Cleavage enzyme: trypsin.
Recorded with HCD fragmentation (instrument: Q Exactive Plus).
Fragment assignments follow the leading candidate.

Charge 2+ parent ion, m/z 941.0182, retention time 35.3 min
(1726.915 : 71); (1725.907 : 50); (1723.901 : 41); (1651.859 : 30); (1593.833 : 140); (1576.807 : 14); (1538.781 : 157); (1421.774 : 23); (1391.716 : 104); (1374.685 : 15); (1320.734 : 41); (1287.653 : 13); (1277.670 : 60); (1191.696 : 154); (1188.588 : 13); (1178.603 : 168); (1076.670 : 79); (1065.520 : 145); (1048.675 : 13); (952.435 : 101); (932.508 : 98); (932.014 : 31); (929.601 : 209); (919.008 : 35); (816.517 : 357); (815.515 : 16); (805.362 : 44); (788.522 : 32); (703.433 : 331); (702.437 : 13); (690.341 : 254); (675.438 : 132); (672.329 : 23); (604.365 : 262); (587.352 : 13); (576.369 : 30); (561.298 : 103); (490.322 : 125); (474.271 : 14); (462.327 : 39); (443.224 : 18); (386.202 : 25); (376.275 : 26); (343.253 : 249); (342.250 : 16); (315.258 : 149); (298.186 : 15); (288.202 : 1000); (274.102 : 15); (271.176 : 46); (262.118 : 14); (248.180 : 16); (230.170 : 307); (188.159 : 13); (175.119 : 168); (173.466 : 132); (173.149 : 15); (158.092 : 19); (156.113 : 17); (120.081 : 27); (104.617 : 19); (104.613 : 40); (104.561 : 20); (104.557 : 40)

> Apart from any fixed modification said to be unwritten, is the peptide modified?
Yes. What should be reported: a TMT 6/10/11-plex tag on the N-terminus.

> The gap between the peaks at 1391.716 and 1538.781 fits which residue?
Difference 147.065, in line with phenylalanine (F) (residue mass 147.068).

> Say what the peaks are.
y1: 175.119
y2: 288.202
y5: 561.298
y6: 690.341
y7: 805.362
y8: 952.435
y9: 1065.520
y10: 1178.603
y11: 1277.670
y12: 1391.716
y13: 1538.781
b1: 343.253
b2: 490.322
b3: 604.365
b4: 703.433
b5: 816.517
b6: 929.601
b7: 1076.670
b8: 1191.696
b9: 1320.734
b10: 1421.774
b12: 1593.833
y1-NH3: 158.092
y2-NH3: 271.176
y3-NH3: 386.202
y4-NH3: 443.224
y6-H2O: 672.329
y12-NH3: 1374.685
b12-NH3: 1576.807
a1: 315.258
a2: 462.327
a3: 576.369
a4: 675.438
a5: 788.522
a7: 1048.675
parent-H2O²⁺: 932.014
parent-NH3²⁺: 932.508
int. FN: 262.118
int. TGD: 274.102
int. FNVI: 474.271
Imm-F: 120.081
tag ion: 230.170

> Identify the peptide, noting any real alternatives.
(+229.16)-LFNVILFDETGDIR - 99%

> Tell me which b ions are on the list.
b1, b2, b3, b4, b5, b6, b7, b8, b9, b10 and b12.

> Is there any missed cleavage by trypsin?
Zero.

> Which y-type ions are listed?
y1, y2, y5, y6, y7, y8, y9, y10, y11, y12 and y13.